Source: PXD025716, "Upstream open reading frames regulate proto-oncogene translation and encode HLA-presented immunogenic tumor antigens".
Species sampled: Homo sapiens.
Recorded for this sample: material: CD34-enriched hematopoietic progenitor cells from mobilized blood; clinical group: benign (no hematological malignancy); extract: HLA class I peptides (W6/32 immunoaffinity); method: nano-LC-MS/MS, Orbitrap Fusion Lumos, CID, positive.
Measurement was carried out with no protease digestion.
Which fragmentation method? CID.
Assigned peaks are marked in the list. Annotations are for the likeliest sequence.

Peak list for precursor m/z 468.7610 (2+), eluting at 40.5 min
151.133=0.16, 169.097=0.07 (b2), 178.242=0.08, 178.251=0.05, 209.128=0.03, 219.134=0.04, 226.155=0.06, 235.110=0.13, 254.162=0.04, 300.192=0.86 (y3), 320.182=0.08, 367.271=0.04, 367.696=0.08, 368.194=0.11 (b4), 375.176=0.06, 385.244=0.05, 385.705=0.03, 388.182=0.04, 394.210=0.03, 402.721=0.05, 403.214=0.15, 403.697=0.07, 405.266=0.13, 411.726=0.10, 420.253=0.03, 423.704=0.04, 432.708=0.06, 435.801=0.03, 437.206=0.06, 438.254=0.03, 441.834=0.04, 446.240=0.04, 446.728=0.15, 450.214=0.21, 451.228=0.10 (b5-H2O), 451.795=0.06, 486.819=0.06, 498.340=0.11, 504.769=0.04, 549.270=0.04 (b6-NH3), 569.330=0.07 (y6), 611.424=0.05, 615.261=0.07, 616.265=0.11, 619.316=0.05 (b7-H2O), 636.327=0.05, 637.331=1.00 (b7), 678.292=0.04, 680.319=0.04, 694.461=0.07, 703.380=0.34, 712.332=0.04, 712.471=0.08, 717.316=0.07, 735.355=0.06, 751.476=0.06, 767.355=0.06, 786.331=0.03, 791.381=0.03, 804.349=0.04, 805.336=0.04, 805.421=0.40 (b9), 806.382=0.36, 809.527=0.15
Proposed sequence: APAQTPAPAL (0.90)
Theoretical neutral mass: 935.5076 Da; Mass error: -0.2 ppm; Bond coverage: 4 of 9; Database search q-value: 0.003; Neutral mass: 935.507 Da